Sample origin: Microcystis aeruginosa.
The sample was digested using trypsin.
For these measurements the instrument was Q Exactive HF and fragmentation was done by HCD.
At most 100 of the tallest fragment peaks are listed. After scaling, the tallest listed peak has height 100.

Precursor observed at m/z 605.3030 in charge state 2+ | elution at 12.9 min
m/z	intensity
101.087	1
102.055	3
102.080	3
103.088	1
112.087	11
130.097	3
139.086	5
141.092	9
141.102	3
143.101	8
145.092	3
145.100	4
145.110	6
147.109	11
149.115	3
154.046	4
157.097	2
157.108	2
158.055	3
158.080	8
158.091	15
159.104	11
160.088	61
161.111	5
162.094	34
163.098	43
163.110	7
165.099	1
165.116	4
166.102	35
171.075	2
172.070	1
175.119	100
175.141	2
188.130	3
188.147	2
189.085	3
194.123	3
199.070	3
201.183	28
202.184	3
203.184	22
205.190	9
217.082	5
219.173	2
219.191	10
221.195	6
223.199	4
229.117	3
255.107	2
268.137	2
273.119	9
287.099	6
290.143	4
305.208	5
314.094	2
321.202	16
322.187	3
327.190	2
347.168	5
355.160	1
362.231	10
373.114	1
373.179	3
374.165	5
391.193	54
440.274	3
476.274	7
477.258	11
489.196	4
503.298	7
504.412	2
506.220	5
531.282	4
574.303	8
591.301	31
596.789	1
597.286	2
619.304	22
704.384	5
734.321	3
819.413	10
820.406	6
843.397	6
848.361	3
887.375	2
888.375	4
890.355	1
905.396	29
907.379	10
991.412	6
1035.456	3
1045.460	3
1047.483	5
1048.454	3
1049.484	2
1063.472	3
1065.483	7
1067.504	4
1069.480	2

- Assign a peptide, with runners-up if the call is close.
  [iTRAQ8plex]-GNDIDTDR (99%)

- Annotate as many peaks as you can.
  175.12 -> y1; 391.19 -> y3; 591.30 -> b3; 619.30 -> y5; 158.09 -> y1-NH3; 112.09 -> imm(R-NH3); 819.41 -> b5; 362.23 -> b1; 273.12 -> y2-NH3; 476.27 -> b2; 704.38 -> b4; 506.22 -> y4; 374.17 -> y3-NH3; 489.20 -> y4-NH3; 290.14 -> y2; 734.32 -> y6; 373.18 -> y3-H2O; 848.36 -> y7; 157.11 -> y1-H2O; 596.79 -> prec-NH3++

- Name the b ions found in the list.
  b1, b2, b3, b4 and b5.